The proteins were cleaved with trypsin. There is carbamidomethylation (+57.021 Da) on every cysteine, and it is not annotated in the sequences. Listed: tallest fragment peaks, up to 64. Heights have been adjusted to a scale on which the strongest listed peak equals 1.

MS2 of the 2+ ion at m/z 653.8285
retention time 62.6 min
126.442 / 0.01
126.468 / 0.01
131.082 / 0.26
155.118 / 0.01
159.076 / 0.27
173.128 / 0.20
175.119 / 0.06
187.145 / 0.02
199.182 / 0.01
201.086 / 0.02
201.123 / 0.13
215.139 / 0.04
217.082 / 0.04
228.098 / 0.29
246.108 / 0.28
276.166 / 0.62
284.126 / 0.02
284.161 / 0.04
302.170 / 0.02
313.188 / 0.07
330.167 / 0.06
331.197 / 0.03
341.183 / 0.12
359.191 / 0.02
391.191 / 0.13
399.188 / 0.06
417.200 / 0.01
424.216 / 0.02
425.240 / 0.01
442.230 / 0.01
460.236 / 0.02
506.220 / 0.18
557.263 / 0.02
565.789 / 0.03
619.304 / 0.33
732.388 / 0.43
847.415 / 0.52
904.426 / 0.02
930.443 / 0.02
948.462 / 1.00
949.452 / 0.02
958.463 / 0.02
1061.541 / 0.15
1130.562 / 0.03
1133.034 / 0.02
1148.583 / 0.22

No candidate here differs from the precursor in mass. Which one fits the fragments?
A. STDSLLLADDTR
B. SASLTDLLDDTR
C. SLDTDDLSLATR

Pick B, SASLTDLLDDTR. The matched b and y ions number 4 for A, 15 for B and 4 for C.

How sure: 99%
Fragment ions: a2 (131.082) | b2 (159.076) | SL-CO internal (173.128) | y1 (175.119) | LT-CO internal (187.145) | SL internal (201.123) | LT internal (215.139) | TD internal (217.082) | b3-H2O (228.098) | b3 (246.108) | y2 (276.166) | SLT-H2O internal (284.161) | SLT internal (302.170) | LTD internal (330.167) | a4 (331.197) | b4-H2O (341.183) | b4 (359.191) | y3 (391.191) | SLTD internal (417.200) | y7^2+ (424.216) | b5-H2O (442.230) | b5 (460.236) | y4 (506.220) | y10-H2O^2+ (565.789) | y5 (619.304) | y6 (732.388) | y7 (847.415) | y8-H2O (930.443) | y8 (948.462) | y9 (1061.541) | y10-H2O (1130.562) | y10 (1148.583)